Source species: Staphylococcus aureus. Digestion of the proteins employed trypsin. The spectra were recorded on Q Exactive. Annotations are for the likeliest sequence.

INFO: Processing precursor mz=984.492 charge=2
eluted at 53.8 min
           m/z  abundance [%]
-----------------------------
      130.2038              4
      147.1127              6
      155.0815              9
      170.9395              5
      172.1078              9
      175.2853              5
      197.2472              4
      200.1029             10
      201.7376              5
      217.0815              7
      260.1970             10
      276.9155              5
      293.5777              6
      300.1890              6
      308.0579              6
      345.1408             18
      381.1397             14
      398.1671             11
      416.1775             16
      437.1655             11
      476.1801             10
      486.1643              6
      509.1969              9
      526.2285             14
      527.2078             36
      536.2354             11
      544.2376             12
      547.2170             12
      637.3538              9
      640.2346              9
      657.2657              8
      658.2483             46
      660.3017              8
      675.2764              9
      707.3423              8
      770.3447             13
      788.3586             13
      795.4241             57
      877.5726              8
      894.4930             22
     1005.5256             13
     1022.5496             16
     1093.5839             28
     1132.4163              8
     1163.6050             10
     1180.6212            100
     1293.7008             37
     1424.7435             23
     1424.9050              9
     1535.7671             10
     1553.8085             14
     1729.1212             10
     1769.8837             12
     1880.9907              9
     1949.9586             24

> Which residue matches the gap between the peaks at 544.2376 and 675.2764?
The separation is 131.0388, consistent with methionine (M) at residue mass 131.0405.

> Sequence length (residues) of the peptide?
18 residues in total.

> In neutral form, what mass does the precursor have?
Neutral mass: 1966.969 Da; formula: (m/z − 1.00728) × 2.

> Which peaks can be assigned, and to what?
ion	m/z
y1	147.11
a2	172.11
b2	200.10
int. SE	217.08
y2	260.20
int. SEQ	345.14
b4-H2O	398.17
b4	416.18
int. GTYD	437.17
int. SEQM	476.18
b5-H2O	526.23
b5-NH3	527.21
b5	544.24
y5	637.35
b6-H2O	657.27
b6-NH3	658.25
b6	675.28
b7-H2O	770.34
b7	788.36
y7	795.42
y8	894.49
y9-NH3	1005.53
y9	1022.55
y10	1093.58
y11	1180.62
y12	1293.70
y13	1424.74
y14-NH3	1535.77

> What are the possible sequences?
QASEQMISAQVGTYDVIK - confident

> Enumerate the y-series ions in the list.
y1, y2, y5, y7, y8, y9, y10, y11, y12 and y13.

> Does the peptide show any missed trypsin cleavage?
No missed sites.

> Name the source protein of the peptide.
Putative lipid kinase SAV0726 (SAV0726, Q99VP7), residues 117 to 134.

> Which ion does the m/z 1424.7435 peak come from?
The peak at m/z 1424.7435 is assigned to y13, which represents the last 13 residues (MISAQVGTYDVIK), charge 1+.